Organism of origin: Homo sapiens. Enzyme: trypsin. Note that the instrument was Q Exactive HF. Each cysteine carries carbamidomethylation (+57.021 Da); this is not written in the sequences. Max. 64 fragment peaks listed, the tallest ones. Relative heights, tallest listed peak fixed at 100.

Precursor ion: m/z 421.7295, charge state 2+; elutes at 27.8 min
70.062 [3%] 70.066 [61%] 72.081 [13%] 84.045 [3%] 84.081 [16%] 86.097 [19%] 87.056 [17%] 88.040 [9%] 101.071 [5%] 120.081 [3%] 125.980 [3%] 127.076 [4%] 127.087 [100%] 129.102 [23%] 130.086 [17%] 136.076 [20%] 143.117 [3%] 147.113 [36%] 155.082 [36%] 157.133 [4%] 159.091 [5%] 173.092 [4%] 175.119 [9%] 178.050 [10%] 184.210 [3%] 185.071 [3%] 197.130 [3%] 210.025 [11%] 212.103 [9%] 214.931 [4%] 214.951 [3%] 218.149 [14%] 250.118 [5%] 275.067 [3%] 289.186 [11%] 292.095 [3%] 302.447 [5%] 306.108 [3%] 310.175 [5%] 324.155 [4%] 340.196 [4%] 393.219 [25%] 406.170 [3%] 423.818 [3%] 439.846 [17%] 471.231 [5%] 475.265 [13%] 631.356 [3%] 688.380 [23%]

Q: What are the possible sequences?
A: GPGGVWAAK (99%)

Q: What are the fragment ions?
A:
70.066  imm P
72.081  imm V
84.081  imm K-17
127.087  a(2)
129.102  y(1)-18
130.086  y(1)-17
147.113  y(1)
155.082  b(2)
159.091  imm W
212.103  b(3)
218.149  y(2)
289.186  y(3)
393.219  y(8)^2
475.265  y(4)
631.356  y(6)
688.380  y(7)

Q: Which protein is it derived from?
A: Serum amyloid A-4 protein (SAA4, P35542), residues 66 to 74.